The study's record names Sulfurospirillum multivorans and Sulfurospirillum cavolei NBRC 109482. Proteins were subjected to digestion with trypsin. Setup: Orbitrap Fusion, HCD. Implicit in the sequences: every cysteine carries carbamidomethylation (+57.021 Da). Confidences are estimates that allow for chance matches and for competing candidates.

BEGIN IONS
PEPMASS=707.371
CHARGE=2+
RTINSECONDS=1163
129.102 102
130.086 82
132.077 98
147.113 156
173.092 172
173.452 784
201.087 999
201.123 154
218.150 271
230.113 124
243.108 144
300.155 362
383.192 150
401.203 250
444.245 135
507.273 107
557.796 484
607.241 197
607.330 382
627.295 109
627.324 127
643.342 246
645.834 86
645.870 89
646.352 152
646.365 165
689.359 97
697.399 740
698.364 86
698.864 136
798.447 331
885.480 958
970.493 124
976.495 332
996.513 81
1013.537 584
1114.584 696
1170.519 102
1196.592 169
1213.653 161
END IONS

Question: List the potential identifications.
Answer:
1. AEVTQSTPRPEAK (confidence 0.99)

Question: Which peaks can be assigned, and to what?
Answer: 201.087 = b2, 885.480 = y8, 697.399 = y6, 1114.584 = y10, 1013.537 = y9, 557.796 = y10^2, 607.330 = y11^2, 300.155 = b3, 798.447 = y7, 218.150 = y2, 401.203 = b4, 173.092 = a2, 1196.592 = b11, 1213.653 = y11, 147.113 = y1, 201.123 = y2-17, 383.192 = b4-18, 698.864 = prec-18^2+i, 444.245 = y4, 230.113 = internal TQ, 970.493 = b9, 507.273 = y9^2, 129.102 = y1-18, 698.364 = prec-18^2, 130.086 = y1-17, 996.513 = y9-17

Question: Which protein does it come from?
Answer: Glutamine--tRNA ligase (glnS, A0AA86AL08, Sulfurospirillum multivorans), residues 547 to 559.

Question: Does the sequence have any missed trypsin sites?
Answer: Missed cleavages: none.